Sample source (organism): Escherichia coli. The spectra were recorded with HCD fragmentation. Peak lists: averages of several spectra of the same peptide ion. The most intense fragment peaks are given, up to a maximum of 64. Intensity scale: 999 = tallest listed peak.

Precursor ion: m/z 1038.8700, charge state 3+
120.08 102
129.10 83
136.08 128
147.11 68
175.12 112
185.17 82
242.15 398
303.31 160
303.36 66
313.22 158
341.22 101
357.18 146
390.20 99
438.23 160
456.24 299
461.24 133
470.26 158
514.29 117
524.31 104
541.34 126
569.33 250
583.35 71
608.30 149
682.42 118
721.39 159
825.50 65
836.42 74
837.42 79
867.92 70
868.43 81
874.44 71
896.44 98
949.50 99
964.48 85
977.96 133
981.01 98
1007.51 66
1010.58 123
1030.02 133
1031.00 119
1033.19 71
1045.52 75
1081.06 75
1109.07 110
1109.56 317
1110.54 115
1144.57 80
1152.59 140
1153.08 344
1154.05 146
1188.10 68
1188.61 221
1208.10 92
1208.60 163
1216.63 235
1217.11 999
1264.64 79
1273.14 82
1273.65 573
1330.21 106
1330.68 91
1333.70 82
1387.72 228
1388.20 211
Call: AGLVDILGASGAEN[+0.9840]VQGEVQQKLDLFANEK (0.98)
Mods: deamidation on N14; Elemental formula: C135H220N36O48; Monoisotopic mass: 3113.5881 Da; Matched intensity: 66%; Bond coverage: 19 of 29; Protein: Fructose-1,6-bisphosphatase class 1 (fbp, P0A993); Location: 43-72
Annotated peaks:
147.11	y_1
390.20	y_3
461.24	y_4
608.30	y_5
721.39	y_6
836.42	y_7
949.50	y_8
1333.70	y_11
981.01	y_17^2+
1045.52	y_18^2+
1081.06	y_19^2+
1109.56	y_20^2+
1153.08	y_21^2+
1188.61	y_22^2+
1217.11	y_23^2+
1273.65	y_24^2+
1330.21	y_25^2+
1387.72	y_26^2+
242.15	b_3
341.22	b_4
456.24	b_5
569.33	b_6
682.42	b_7
129.10	y_1-H2O
1144.57	y_21-NH3^2+
1208.10	y_23-H2O^2+
1208.60	y_23-NH3^2+
1264.64	y_24-H2O^2+
438.23	b_5-H2O
313.22	a_4
541.34	a_6
1033.19	p-NH3^3+
357.18	int. EVQ
120.08	imm F
837.42	y_7 isotope